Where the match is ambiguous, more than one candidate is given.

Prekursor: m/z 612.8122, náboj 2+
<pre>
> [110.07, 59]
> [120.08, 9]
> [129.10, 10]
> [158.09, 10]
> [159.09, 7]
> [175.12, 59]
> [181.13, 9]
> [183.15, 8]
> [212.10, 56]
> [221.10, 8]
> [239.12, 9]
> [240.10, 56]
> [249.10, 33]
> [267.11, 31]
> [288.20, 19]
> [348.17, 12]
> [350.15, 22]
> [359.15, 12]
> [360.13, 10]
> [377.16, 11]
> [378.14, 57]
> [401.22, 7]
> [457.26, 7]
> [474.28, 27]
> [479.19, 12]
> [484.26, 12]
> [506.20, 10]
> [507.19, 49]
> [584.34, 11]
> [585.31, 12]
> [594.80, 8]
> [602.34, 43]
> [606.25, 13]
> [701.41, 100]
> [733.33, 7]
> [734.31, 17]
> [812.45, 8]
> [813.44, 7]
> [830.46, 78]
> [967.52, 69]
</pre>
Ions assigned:
110.07  H immonium
158.09  y1-NH3
159.09  W immonium
175.12  y1
239.12  internal EH-CO
240.10  b2-H2O
249.10  internal EH-H2O
267.11  internal EH
288.20  y2
377.16  b3-H2O
378.14  b3-NH3
457.26  y3-NH3
474.28  y3
484.26  y7++
506.20  b4-H2O
507.19  b4-NH3
584.34  y4-H2O
585.31  y4-NH3
602.34  y4
606.25  b5-NH3
701.41  y5
733.33  b6-H2O
734.31  b6-NH3
812.45  y6-H2O
813.44  y6-NH3
830.46  y6
967.52  y7
Likeliest peptide: QEHEVQWLR, confident, 99%
Chemical formula: C54H81N17O16; Calculated mass: 1223.6047 Da; Error: +4.2 ppm; Protein: TNF receptor-associated factor 2 (TRAF2, Q12933); Position in protein: 233-241; Protein's organism: Homo sapiens; Observed mass: 1223.610 Da; Residues the ladder does not order: Q1-E2

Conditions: Source organism: Homo sapiens. Fragmentation type: HCD.